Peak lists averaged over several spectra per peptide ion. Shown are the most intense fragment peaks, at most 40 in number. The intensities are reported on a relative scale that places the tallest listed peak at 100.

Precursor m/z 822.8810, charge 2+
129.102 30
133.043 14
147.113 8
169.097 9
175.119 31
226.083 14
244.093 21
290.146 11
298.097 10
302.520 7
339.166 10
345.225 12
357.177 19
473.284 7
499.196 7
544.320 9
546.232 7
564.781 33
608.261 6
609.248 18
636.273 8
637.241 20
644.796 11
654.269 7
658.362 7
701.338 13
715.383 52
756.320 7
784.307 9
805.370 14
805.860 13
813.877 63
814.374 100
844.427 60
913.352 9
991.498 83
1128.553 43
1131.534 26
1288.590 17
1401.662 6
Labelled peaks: y1 175.119, y3 345.225, y4 473.284, y5 544.320, y6 658.362, y7 715.383, y8 844.427, y9 991.498, y10 1128.553, y10++ 564.781, y11 1288.590, y11++ 644.796, y12 1401.662, y12++ 701.338, b2 244.093, b3 357.177, b5 654.269, b2-H2O 226.083, b3-H2O 339.166, b4-H2O 499.196, b5-NH3 637.241, b6-NH3 784.307, b7-NH3 913.352, p-H2O++ 813.877, p-NH3++ 814.374, int C[Carbamidomethyl]H 298.097, imm. C(cam) 133.043
Peptide: QDLC[Carbamidomethyl]HFEGNAQGIR
Confidence: 99%
Runners-up: n/a
Mods: carbamidomethylation on C4 | Calculated mass: 1643.7474 Da | Explained intensity: 81% | Bond coverage: 11 of 13 | From protein: Deoxyguanosinetriphosphate triphosphohydrolase (dgt, P15723) | Location: 178-191 | Order taken from the database: Q1-D2, G12-I13

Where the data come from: Species sampled: Escherichia coli. Fragmentation by HCD.